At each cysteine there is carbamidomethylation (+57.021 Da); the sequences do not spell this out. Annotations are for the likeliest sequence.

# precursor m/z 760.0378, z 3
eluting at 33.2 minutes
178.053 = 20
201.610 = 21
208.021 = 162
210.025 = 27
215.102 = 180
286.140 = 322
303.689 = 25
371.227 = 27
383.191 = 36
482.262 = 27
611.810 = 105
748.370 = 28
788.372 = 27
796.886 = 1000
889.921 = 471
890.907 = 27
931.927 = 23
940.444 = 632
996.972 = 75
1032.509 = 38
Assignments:
| m/z | ion |
|---|---|
| 611.81 | y11++ |
| 748.37 | y14++ +SAD |
| 796.89 | y15++ +P |
| 889.92 | y17++ +GE |
| 940.44 | y18++ +T |
| 996.97 | y19++ +L |
| 1032.51 | y20++ +A |
| 215.10 | b2 +VD |
| 286.14 | b3 +A |
| 788.37 | y15-NH3++ |
| 931.93 | y18-NH3++ |
| 482.26 | b5-H2O |
Best candidate: VDALTGEPSADEEEAPARPAPR
ID confidence: good, 90%
Modifications: none
Elemental formula: C95H152N28O37
Precursor error: +1.9 ppm
Explained intensity: 89%
Bonds covered: 7 of 21
Protein's organism: Amycolatopsis mediterranei
Observed mass: 2277.092 Da
Residues whose order the peaks leave open: V1-D2, G6-E7, S9-D11, E12-R22

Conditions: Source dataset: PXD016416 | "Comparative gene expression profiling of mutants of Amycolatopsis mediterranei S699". Source organism: Amycolatopsis mediterranei S699. Recorded for this sample: material: cells. The peptides come from proteins digested with trypsin. The mass spectrometer was Q Exactive.